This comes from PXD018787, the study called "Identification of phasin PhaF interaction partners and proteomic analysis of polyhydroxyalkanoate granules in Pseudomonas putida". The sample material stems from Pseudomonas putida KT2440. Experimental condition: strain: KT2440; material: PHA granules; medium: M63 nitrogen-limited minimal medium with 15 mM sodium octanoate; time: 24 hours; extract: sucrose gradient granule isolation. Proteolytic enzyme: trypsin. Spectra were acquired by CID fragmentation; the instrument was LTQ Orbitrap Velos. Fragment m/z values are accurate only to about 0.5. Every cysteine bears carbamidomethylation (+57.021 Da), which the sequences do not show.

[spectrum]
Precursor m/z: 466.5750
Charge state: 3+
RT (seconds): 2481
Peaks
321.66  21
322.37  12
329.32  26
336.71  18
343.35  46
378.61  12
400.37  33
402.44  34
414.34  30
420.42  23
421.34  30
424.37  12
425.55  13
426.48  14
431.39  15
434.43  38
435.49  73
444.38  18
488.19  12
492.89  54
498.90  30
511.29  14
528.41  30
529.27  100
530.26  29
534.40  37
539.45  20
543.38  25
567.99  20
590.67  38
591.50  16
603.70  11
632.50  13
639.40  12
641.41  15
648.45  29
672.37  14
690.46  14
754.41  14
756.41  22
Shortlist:
- ALHTAFDLDAPAR (99%)
Chemical formula: C62H96N18O19
Monoisotopic mass: 1396.7099 Da
Mass error: -4.8 ppm
Explained intensity: 42%
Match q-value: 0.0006
Protein: Aspartate kinase (PP_4473, Q88EI9)
Taxon: Pseudomonas putida
Precursor neutral mass: 1396.703 Da
Assigned peaks:
343.35,y3
414.34,y4
529.27,y5
641.41,b6
756.41,b7
435.49,b8²⁺
492.89,b9²⁺
528.41,b10²⁺
511.29,y5-H2O
321.66,y6²⁺ or b6²⁺
530.26,y5+i